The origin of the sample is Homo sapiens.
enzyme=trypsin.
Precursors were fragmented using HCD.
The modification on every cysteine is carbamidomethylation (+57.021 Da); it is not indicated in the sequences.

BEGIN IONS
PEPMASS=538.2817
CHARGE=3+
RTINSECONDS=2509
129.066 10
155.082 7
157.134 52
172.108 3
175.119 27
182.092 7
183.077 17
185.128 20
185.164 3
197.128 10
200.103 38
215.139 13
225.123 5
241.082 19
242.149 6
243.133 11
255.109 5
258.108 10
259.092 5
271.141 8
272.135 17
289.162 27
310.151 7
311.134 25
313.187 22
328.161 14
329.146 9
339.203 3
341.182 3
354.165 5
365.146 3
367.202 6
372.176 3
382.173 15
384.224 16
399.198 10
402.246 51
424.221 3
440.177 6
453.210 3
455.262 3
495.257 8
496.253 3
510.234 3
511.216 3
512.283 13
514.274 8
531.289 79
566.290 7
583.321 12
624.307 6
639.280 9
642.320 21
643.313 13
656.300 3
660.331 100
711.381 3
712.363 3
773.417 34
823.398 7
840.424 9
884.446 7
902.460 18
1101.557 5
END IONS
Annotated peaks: 175.119 = y1 +R | 289.162 = y2 +N | 402.246 = y3 +L | 531.289 = y4 +E | 660.331 = y5 +E | 773.417 = y6 +L | 902.460 = y7 +E | 1101.557 = y9 +AQ | 185.128 = b2 +AL | 313.187 = b3 +Q | 384.224 = b4 +A | 512.283 = b5 +Q | 583.321 = b6 +A | 711.381 = b7 +Q | 840.424 = b8 +E | 272.135 = y2-NH3 | 642.320 = y5-H2O | 884.446 = y7-H2O | 367.202 = b4-NH3 | 495.257 = b5-NH3 | 566.290 = b6-NH3 | 823.398 = b8-NH3 | 157.134 = a2 | 172.108 = internal QA-CO | 200.103 = internal QA | 215.139 = internal EL-CO | 225.123 = internal EL-H2O | 241.082 = internal EE-H2O | 242.149 = internal LQ | 243.133 = internal EL | 258.108 = internal QE | 259.092 = internal EE | 271.141 = internal AQA | 311.134 = internal AQE-H2O | 328.161 = internal QAQ | 329.146 = internal AQE | 354.165 = internal ELE-H2O | 372.176 = internal ELE | 399.198 = internal QAQA
Rank 1: ALQAQAQELEELNR - high, 99%
PTMs: none; Elemental formula: C67H113N21O25; Monoisotopic mass: 1611.8216 Da; Intensity explained: 83%; Backbone bonds with an ion: 12 of 13; Source protein: Ras association domain-containing protein 7 (RASSF7, Q02833); Precursor neutral mass: 1611.823 Da; Order taken from the database: A1-L2